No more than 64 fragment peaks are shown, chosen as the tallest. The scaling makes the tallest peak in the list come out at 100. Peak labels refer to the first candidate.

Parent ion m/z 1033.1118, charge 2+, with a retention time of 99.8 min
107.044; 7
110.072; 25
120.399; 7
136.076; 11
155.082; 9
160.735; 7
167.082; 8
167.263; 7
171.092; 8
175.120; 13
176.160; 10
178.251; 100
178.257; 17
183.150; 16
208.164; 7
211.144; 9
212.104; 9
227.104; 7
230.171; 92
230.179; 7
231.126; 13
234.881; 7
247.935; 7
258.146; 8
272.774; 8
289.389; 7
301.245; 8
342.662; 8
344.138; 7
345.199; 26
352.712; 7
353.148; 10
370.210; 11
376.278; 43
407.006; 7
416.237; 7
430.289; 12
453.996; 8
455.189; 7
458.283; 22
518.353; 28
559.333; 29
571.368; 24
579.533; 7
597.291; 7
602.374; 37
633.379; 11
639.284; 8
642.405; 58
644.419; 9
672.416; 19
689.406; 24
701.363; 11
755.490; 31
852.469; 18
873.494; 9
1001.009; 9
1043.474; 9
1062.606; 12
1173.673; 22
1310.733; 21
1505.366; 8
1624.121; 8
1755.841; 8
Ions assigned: y_1 +K[+229.1629] (376.278), y_3 +AA (518.353), y_4 +D (633.379), y_9 (1173.673), y_10 +H (1310.733), b_1 +[+229.1629]-D (345.199), b_2 +L (458.283), b_3 +L (571.368), b_4 +A (642.405), b_5 +L (755.490), a_2 (430.289), imm. H (110.072), tag ion (230.171)
Best hit: [+229.1629]-DLLALHGQELLDAAK[+229.1629] (prob. 99%)
Modifications: a TMT 6/10/11-plex tag on the N-terminus and a TMT 6/10/11-plex tag on K15
Elemental formula: C87[13C]8H159N21[15N]2O27
Theoretical neutral mass: 2064.1985 Da
Mass error: +5.1 ppm
Share of listed intensity explained: 40%
Backbone bonds with an ion: 9 of 14
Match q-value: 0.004
Source protein: Homoserine dehydrogenase (Dhaf_2479, B8FU93)
Residues: 105-119
Observed mass: 2064.209 Da
Stretches of unproven order: G7-L11

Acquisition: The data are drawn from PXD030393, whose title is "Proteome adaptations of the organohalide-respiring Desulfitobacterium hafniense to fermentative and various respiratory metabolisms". The sample was prepared from Desulfitobacterium hafniense DCB-2. Conditions of this sample: strain: DCB-2; material: cells; extract: OFF-Gel peptide fraction; fraction: 02. enzyme=trypsin. For these measurements the instrument was Orbitrap Fusion Lumos and fragmentation was done by HCD.